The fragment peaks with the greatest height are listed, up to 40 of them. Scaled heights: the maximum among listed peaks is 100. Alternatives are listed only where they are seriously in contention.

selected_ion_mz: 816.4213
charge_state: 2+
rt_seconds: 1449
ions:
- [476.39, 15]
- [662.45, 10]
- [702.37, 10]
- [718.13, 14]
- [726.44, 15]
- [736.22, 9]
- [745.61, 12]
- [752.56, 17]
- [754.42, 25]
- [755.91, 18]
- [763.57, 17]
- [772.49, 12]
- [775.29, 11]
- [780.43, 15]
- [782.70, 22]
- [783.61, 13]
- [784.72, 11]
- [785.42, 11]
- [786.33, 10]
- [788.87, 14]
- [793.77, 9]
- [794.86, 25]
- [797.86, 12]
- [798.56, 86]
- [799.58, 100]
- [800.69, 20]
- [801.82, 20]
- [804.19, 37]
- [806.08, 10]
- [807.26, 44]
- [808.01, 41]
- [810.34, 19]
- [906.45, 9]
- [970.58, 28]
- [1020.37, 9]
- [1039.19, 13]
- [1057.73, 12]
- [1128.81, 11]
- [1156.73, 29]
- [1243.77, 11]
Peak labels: 476.39 [y4+], 662.45 [y6+], 754.42 [b6+], 970.58 [b8+], 1057.73 [b9+], 1156.73 [b10+], 1243.77 [b11+], 726.44 [a6+], 807.26 [precursor-H2O++]
Peptide: LRENQLSESVSQNK (very likely, 90%)
Molecular formula: C66H114N22O26 | Theoretical neutral mass: 1630.8275 Da | Share of listed intensity explained: 23% | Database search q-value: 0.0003 | Measured neutral mass: 1630.828 Da | Residues whose order the peaks leave open: L1-L6, S7-E8, Q12-K14

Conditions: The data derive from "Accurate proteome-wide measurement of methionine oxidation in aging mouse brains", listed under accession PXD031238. The sample originates from Mus musculus. Recorded for this sample: strain: C57BL/6; material: brain cortex. Digestion of the proteins employed trypsin. Spectra were acquired by CID fragmentation; the instrument was Orbitrap Fusion Lumos. Expect fragment mass errors of up to 0.5 m/z.